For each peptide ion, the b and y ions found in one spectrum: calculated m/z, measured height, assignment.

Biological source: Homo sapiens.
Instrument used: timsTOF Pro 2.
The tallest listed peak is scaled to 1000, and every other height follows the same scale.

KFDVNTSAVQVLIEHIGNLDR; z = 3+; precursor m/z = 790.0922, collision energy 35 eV
[276.171,906] (b2)
[391.198,656] (b3)
[412.722,938] (y7^2)
[477.244,510] (y8^2)
[481.751,667] (b9^2)
[490.266,531] (b4)
[545.780,688] (b10^2)
[574.294,677] (y5)
[590.328,760] (y10^2)
[595.314,719] (b11^2)
[604.309,281] (b5)
[651.856,750] (b12^2)
[687.378,562] (y6)
[703.891,260] (y12^2)
[705.357,812] (b6)
[708.398,479] (b13^2)
[753.425,281] (y13^2)
[788.944,771] (y14^2)
[792.389,562] (b7)
[824.437,771] (y7)
[832.460,750] (y15^2)
[841.449,458] (b15^2)
[863.426,271] (b8)
[882.984,708] (y16^2)
[897.991,490] (b16^2)
[940.005,615] (y17^2)
[953.480,229] (y8)
[962.494,667] (b9)
[989.539,646] (y18^2)
[1066.564,104] (y9)
[1090.553,438] (b10)
[1097.579,1000] (b20^2)
[1120.587,552] (y20^2)
[1179.648,302] (y10)
[1189.621,250] (b11)
[1278.716,333] (y11)

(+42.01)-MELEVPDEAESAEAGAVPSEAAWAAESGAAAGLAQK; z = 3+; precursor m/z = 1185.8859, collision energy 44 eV
[303.101,511] (b2)
[416.185,822] (b3)
[516.314,478] (y5)
[545.228,1000] (b4)
[587.351,567] (y6)
[644.296,444] (b5)
[658.388,822] (y7)
[873.479,556] (y10)
[942.976,745] (y20^2)
[1002.521,489] (y11)
[1073.559,811] (y12)
[1142.564,244] (y25^2)
[1144.596,678] (y13)
[1186.080,656] (y26^2)
[1456.681,533] (y31^2)
[1506.215,222] (y32^2)
[1601.792,256] (y17)

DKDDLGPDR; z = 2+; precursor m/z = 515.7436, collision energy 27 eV
[244.129,234] (b2)
[290.146,227] (y2)
[359.156,220] (b3)
[387.199,197] (y3)
[444.220,454] (y4)
[474.183,283] (b4)
[557.304,378] (y5)
[587.267,191] (b5)
[644.289,168] (b6)
[672.331,362] (y6)
[787.358,1000] (y7)
[856.368,230] (b8)
[915.453,33] (y8)

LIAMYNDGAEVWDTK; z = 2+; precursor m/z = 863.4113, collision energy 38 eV
[227.175,854] (b2)
[248.160,1000] (y2)
[298.213,524] (b3)
[363.187,466] (y3)
[429.253,874] (b4)
[549.267,97] (y4)
[592.316,437] (b5)
[648.335,583] (y5)
[777.378,573] (y6)
[821.386,291] (b7)
[905.436,417] (y8)
[1020.463,417] (y9)
[1078.487,359] (b10)
[1134.506,602] (y10)
[1177.556,252] (b11)
[1297.570,388] (y11)
[1428.610,311] (y12)
[1499.647,398] (y13)

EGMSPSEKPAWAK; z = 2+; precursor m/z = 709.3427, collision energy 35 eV
[318.112,852] (b3)
[405.144,771] (b4)
[572.319,500] (y5)
[700.414,1000] (y6)
[718.271,554] (b7)
[829.457,581] (y7)
[846.366,351] (b8)
[916.489,554] (y8)
[1013.541,338] (y9)
[1014.456,135] (b10)
[1100.573,797] (y10)
[1231.614,149] (y11)

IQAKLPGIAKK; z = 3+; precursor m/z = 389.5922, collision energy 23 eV
[346.245,157] (y3)
[427.795,364] (y8^2)
[441.282,146] (b4)
[459.329,157] (y4)
[463.313,275] (y9^2)
[510.832,268] (b10^2)
[516.350,286] (y5)
[527.343,418] (y10^2)
[554.366,211] (b5)
[613.403,1000] (y6)
[726.487,146] (y7)
[854.582,46] (y8)
[925.619,100] (y9)

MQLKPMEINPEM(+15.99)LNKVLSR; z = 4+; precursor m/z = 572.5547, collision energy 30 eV
[358.724,194] (y6^2)
[373.190,304] (b3)
[375.235,498] (y3)
[415.266,229] (y7^2)
[429.714,458] (b7^2)
[474.303,348] (y4)
[488.784,291] (y8^2)
[543.278,344] (b9^2)
[598.338,57] (b5)
[601.832,1000] (y10^2)
[602.398,132] (y5)
[658.853,604] (y11^2)
[715.395,106] (y12^2)
[716.441,286] (y6)
[729.379,300] (b6)
[779.917,278] (y13^2)
[829.525,278] (y7)
[843.407,48] (b14^2)
[858.421,216] (b7)
[893.963,220] (y15^2)
[958.011,211] (y16^2)
[971.505,185] (b8)
[976.561,198] (y8)
[1085.548,97] (b9)
[1105.603,225] (y9)
[1202.656,48] (y10)
[1429.783,238] (y12)

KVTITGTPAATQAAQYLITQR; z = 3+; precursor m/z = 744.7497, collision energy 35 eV
[303.178,286] (y2)
[399.740,53] (b8^2)
[404.225,655] (y3)
[435.258,437] (b9^2)
[442.302,248] (b4)
[461.261,296] (y7^2)
[470.777,622] (b10^2)
[496.780,252] (y8^2)
[517.309,442] (y4)
[532.298,311] (y9^2)
[543.350,214] (b5)
[585.330,384] (b12^2)
[596.328,388] (y10^2)
[600.372,393] (b6)
[620.848,563] (b13^2)
[630.393,1000] (y5)
[646.852,219] (y11^2)
[656.367,228] (b14^2)
[682.370,403] (y12^2)
[701.419,680] (b7)
[720.396,291] (b15^2)
[766.415,131] (y14^2)
[793.457,451] (y6)
[801.928,219] (b16^2)
[858.470,413] (b17^2)
[869.509,136] (b9)
[915.012,534] (b18^2)
[921.515,340] (y7)
[940.546,670] (b10)
[952.515,107] (y18^2)
[992.552,451] (y8)
[1029.565,204] (b20^2)
[1041.594,189] (b11)
[1052.573,214] (y20^2)
[1063.589,296] (y9)
[1169.652,204] (b12)
[1191.648,214] (y10)
[1240.690,107] (b13)
[1311.727,180] (b14)
[1439.785,49] (b15)
[1531.823,306] (y14)

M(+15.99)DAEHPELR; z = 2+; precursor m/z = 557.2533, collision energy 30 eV
[263.070,278] (b2)
[288.203,133] (y2)
[334.107,317] (b3)
[417.246,73] (y3)
[463.149,258] (b4)
[514.298,1000] (y4)
[600.208,317] (b5)
[651.357,439] (y5)
[697.261,45] (b6)
[780.400,348] (y6)
[826.304,167] (b7)
[851.437,186] (y7)
[939.388,73] (b8)
[966.464,177] (y8)

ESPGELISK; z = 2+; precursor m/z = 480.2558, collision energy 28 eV
[347.229,221] (y3)
[371.156,240] (b4)
[460.313,236] (y4)
[589.356,317] (y5)
[613.283,341] (b6)
[646.377,942] (y6)
[726.367,168] (b7)
[743.430,1000] (y7)
[813.399,48] (b8)
[830.462,154] (y8)

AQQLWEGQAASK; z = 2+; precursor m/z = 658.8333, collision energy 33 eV
[234.145,482] (y2)
[305.182,237] (y3)
[328.162,216] (b3)
[376.219,554] (y4)
[441.246,1000] (b4)
[561.299,561] (y6)
[627.325,324] (b5)
[690.342,209] (y7)
[756.367,331] (b6)
[876.421,698] (y8)
[941.448,669] (b8)
[989.505,525] (y9)
[1117.564,597] (y10)
[1170.554,223] (b11)

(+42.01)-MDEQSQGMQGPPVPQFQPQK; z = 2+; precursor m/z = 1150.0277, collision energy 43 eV
[289.085,419] (b2)
[372.224,448] (y3)
[418.128,74] (b3)
[500.283,478] (y4)
[546.186,544] (b4)
[647.351,177] (y5)
[761.277,566] (b6)
[775.410,331] (y6)
[818.299,1000] (b7)
[872.462,875] (y7)
[949.339,338] (b8)
[1077.398,88] (b9)
[1134.419,375] (b10)
[1165.636,360] (y10)
[1222.658,544] (y11)
[1231.472,81] (b11)
[1350.716,206] (y12)
[1427.593,74] (b13)
[1538.778,162] (y14)